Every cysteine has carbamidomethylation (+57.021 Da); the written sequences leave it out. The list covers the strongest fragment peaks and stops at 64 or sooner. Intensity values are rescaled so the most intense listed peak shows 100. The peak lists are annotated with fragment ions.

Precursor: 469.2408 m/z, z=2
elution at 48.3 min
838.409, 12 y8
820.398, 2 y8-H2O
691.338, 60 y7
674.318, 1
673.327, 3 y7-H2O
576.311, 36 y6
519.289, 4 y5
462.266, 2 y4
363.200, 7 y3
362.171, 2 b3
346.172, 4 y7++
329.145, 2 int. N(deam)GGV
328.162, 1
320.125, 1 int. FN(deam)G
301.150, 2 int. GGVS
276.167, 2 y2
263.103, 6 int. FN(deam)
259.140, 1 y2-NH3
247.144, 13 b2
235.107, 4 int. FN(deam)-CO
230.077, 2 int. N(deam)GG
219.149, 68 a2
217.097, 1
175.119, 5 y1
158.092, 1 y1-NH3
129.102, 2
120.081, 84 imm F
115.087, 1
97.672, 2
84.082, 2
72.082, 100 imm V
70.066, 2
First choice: VFN(deam)GGVSTR
Confidence in the match: 0.99
Other possibilities: none found
Modified residues: deamidation on N3
Chemical formula: C40H64N12O14
Bonds covered: 8 of 8
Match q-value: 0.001
Source protein: Small ribosomal subunit protein mS29 (LtaPh_1200400, A0A640KGW8)
Precursor neutral mass: 936.467 Da

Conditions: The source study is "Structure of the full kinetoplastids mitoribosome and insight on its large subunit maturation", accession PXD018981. Organisms in this study: Leishmania tarentolae and Trypanosoma cruzi cruzi. The enzyme used for digestion was trypsin. The peptides were measured on Q Exactive.